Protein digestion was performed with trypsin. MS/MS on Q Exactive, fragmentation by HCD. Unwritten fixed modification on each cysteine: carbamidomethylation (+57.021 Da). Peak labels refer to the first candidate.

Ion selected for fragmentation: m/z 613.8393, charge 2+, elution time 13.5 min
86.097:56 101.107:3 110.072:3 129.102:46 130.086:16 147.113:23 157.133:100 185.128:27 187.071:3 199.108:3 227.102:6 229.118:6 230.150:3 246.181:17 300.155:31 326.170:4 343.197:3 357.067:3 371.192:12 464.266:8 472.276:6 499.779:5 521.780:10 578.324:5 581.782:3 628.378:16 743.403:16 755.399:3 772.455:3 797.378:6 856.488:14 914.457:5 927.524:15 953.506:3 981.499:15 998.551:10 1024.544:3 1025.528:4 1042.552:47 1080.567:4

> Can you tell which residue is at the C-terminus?
Lysine (K).

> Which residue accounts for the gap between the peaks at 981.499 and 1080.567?
The spacing comes out at 99.068. That corresponds to valine (V), residue mass 99.068.

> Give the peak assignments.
{"y1+": 147.113, "y2+": 246.181, "y4+": 472.276, "y5+": 628.378, "y6+": 743.403, "y7+": 856.488, "y8+": 927.524, "y8++": 464.266, "y9+": 1042.552, "y9++": 521.780, "y10++": 578.324, "b2+": 185.128, "b3+": 300.155, "b4+": 371.192, "b7+": 755.399, "b9+": 981.499, "b10+": 1080.567, "y1-H2O+": 129.102, "y1-NH3+": 130.086, "y9-H2O+": 1024.544, "y9-NH3+": 1025.528, "a2+": 157.133, "a4+": 343.197, "a9+": 953.506, "internal DA": 187.071, "internal PE-CO": 199.108, "internal PE": 227.102, "internal ID": 229.118, "internal PEV": 326.170, "imm. L/I": 86.097, "imm. K": 101.107}

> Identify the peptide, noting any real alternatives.
AIDAIDRPEVK, confident

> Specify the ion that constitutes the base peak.
The ion observed at m/z 157.133 is a2+. It represents the first 2 residues (AI), charge 1+, minus CO.